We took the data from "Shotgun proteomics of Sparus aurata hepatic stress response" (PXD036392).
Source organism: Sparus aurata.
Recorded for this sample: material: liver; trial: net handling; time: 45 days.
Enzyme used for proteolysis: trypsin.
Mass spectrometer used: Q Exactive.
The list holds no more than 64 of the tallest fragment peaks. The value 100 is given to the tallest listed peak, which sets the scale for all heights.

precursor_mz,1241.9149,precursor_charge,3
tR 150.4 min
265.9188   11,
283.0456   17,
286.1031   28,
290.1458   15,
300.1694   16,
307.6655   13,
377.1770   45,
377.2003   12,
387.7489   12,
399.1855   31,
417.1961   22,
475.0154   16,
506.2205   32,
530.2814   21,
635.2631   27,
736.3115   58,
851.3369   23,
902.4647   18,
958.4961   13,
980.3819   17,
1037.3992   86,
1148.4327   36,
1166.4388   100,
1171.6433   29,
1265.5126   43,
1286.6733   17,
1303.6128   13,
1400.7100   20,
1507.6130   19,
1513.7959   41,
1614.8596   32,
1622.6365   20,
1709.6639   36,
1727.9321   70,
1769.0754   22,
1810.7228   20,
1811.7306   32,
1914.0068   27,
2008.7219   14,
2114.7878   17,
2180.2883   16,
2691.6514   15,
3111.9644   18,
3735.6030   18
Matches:
1. DSTLIMQLLRDNLTLWTSDNQVEGEDTEESRD (prob. 0.99)
Modified residues: none; Elemental formula: C154H247N43O62S; Calculated monoisotopic mass: 3722.7217 Da; Precursor error: +0.3 ppm; Share of listed intensity explained: 81%; Cleavages seen: 23 of 31; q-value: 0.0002; Observed mass: 3722.723 Da; Order not fixed by the main ion series: D1-L4, M6-L8, L9-R10, N20-Q21, R31-D32
Ions assigned: 286.1031 is b3-H2O | 290.1458 is y2 | 300.1694 is internal-LW | 377.1770 is y3 | 399.1855 is b4-H2O | 417.1961 is b4 | 506.2205 is y4 | 530.2814 is b5 | 635.2631 is y5 | 736.3115 is y6 | 851.3369 is y7 | 902.4647 is b8 | 980.3819 is y8 | 1037.3992 is y9 | 1148.4327 is y10-H2O | 1166.4388 is y10 | 1171.6433 is b10 | 1265.5126 is y11 | 1286.6733 is b11 | 1400.7100 is b12 | 1507.6130 is y13 | 1513.7959 is b13 | 1614.8596 is b14 | 1622.6365 is y14 | 1709.6639 is y15 | 1727.9321 is b15 | 1810.7228 is y16 | 1811.7306 is y16 iso1 | 1914.0068 is b16